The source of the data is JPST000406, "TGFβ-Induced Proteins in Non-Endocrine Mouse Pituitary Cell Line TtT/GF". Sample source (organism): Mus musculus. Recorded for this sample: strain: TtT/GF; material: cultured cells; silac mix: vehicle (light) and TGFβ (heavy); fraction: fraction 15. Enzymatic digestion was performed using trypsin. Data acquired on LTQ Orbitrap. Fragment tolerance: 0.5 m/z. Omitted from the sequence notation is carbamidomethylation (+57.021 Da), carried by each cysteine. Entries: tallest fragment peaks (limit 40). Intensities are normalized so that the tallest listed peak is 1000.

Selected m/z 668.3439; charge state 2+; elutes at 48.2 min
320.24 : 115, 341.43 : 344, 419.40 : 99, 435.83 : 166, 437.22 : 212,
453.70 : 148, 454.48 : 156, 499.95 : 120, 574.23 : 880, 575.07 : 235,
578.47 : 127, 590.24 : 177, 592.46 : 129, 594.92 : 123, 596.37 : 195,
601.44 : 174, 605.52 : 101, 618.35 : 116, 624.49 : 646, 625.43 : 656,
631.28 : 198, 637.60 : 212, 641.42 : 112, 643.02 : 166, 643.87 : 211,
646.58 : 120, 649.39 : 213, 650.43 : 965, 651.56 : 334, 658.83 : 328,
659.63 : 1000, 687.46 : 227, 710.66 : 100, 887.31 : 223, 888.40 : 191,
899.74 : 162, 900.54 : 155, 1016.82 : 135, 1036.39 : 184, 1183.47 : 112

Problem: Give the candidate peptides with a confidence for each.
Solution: TSMESLIHHFK(+6.02) - confident, 99%

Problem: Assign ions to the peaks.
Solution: 437.22 -> y3, 574.23 -> y4, 687.46 -> y5, 887.31 -> y7, 320.24 -> b3, 649.39 -> b6, 1036.39 -> b9, 1183.47 -> b10, 592.46 -> b10(2+), 631.28 -> b6-18, 659.63 -> precursor-18(2+), 575.07 -> y4 M+1